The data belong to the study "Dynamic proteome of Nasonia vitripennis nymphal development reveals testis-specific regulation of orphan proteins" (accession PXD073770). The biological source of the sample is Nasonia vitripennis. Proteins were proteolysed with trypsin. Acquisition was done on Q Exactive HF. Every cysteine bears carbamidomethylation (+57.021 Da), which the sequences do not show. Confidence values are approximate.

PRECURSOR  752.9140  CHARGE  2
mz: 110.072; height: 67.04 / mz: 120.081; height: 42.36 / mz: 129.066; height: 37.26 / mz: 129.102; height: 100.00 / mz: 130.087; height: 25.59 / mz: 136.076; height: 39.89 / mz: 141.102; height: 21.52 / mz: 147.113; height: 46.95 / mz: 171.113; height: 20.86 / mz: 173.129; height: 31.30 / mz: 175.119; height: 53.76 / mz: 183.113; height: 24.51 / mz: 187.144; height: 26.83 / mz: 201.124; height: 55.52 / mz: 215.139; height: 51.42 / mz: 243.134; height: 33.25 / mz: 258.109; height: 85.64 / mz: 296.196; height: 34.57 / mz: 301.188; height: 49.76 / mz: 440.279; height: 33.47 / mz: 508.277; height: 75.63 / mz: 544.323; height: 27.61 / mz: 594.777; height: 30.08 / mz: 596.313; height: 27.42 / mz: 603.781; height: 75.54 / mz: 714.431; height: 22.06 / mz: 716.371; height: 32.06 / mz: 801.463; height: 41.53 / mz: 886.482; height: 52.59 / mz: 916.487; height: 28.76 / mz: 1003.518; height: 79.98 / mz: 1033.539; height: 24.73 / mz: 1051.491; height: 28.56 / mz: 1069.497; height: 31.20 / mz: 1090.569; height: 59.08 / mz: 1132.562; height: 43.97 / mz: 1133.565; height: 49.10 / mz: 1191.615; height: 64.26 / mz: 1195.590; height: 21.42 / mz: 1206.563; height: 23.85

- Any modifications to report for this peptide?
  No, none.

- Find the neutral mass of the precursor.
  That works out to 1503.813 Da: (m/z − 1.00728) × 2.

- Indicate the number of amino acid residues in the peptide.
  The peptide has 14 residues.

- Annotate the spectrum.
  110.072 = H immonium, 120.081 = F immonium, 129.102 = y1-18, 130.087 = y1-17, 136.076 = Y immonium, 147.113 = y1, 171.113 = GI internal, 173.129 = a2, 183.113 = b2-18, 187.144 = TI-28 internal, 201.124 = b2, 215.139 = TI internal, 296.196 = b3-18, 508.277 = y4, 596.313 = y11^2, 716.371 = y6, 886.482 = y8, 1033.539 = y9, 1090.569 = y10, 1191.615 = y11

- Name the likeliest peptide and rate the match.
  VTITGFGIAHPTYK
Match confidence: 99%

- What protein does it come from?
  Protein msta (100117557, A0A7M7GC74), residues 137 to 150.

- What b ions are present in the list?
  b2.

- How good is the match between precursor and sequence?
  We calculate m/z 752.9116, so the error is +3.2 ppm.